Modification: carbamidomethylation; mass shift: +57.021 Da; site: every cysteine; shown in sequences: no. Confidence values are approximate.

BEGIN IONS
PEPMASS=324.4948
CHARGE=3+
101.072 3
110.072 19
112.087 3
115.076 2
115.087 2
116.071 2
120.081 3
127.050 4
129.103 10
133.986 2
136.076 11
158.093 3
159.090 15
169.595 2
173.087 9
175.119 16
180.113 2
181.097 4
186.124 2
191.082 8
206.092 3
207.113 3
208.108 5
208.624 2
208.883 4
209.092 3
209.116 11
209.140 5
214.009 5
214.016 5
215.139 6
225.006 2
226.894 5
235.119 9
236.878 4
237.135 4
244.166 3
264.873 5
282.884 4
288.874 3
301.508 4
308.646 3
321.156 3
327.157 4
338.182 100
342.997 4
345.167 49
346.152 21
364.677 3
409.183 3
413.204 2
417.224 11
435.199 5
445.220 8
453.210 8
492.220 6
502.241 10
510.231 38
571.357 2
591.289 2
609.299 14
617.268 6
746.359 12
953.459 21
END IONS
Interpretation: QPHVGDYR (confident)
PTMs: none
Calculated mass: 970.4621 Da
Mass error: +0.5 ppm
Matched intensity: 70%
Bonds covered: 6 of 7
Species: Homo sapiens
Measured neutral mass: 970.463 Da
Order not shown by the fragments: Q1-P2
Identified fragments: a1 = 101.072 | Imm-H = 110.072 | Imm-R-NH3 = 112.087 | Imm-Y = 136.076 | y1-NH3 = 158.093 | y2++ = 169.595 | b3-H2O++ = 173.087 | y1 = 175.119 | b2-H2O = 208.108 | b2-NH3 = 209.092 | internal-HV-CO = 209.140 | internal-PH = 235.119 | internal-HV = 237.135 | b6-H2O++ = 308.646 | y2-NH3 = 321.156 | y2 = 338.182 | b3-H2O = 345.167 | b3-NH3 = 346.152 | y6-H2O++ = 364.677 | internal-HVGD = 409.183 | y7-H2O++ = 413.204 | y3-H2O = 435.199 | b4-NH3 = 445.220 | y3 = 453.210 | y4-H2O = 492.220 | b5-NH3 = 502.241 | y4 = 510.231 | y5-H2O = 591.289 | y5 = 609.299 | b6-NH3 = 617.268 | y6 = 746.359

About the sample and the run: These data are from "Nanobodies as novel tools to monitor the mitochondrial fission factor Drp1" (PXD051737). Source species: Homo sapiens. The proteins had been digested by trypsin. Instrument used: Q Exactive HF. These are deconvoluted peaks, so an ion of higher charge, the precursor included, can appear at its 1+ m/z.